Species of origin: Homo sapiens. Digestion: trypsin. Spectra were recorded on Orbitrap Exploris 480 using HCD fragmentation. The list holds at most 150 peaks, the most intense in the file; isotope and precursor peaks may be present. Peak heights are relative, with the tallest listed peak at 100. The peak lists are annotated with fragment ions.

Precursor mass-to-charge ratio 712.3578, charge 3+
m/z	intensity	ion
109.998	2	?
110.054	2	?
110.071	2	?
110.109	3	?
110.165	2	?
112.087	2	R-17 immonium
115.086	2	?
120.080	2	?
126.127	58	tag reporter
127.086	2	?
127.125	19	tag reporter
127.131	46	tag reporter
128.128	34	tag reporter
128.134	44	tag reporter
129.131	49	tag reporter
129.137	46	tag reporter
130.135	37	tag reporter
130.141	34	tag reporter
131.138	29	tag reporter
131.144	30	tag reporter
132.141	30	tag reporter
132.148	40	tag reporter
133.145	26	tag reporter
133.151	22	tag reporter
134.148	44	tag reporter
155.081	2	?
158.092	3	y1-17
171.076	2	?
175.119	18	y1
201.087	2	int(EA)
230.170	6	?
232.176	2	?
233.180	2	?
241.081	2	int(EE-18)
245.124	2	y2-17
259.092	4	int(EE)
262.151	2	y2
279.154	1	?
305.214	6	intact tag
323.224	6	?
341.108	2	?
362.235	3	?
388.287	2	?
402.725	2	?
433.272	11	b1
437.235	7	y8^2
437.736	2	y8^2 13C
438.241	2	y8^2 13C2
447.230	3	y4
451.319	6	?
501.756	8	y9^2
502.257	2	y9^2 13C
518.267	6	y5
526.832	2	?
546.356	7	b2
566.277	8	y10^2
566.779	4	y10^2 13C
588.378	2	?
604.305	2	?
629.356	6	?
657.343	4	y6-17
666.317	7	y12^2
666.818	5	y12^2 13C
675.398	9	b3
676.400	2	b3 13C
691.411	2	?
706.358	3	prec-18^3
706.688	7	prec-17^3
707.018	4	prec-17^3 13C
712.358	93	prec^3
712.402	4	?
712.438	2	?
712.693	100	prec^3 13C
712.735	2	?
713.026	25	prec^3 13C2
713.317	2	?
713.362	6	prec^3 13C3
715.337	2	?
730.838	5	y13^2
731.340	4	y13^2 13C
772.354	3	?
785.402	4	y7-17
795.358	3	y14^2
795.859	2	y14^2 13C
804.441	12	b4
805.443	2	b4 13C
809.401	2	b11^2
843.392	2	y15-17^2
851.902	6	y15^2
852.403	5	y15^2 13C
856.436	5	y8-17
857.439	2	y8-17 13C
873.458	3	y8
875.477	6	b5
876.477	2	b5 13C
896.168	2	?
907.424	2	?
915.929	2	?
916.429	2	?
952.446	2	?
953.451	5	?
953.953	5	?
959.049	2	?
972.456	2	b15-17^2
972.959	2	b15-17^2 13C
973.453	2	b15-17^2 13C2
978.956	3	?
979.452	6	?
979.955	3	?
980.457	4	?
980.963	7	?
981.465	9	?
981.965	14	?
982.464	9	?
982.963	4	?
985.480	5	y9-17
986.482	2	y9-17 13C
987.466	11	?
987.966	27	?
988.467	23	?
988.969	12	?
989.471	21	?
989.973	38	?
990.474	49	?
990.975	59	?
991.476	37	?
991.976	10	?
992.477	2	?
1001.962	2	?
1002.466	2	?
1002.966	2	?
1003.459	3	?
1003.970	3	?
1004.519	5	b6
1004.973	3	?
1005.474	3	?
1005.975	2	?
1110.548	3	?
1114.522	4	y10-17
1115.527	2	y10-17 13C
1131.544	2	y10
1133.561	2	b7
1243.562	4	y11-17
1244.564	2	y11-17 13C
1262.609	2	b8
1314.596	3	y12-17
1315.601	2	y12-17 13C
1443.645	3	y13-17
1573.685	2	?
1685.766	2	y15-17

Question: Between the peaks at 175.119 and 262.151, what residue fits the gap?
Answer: Spacing 87.032 -> serine (S), residue mass 87.032.

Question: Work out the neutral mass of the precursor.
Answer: That works out to 2134.052 Da: (m/z − 1.00728) × 3.

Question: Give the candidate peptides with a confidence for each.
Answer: (+304.21)-QLEEAEEEAQRANASR
Probability: 99%

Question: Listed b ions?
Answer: b1, b2, b3, b4, b5, b6, b7, b8 and b11.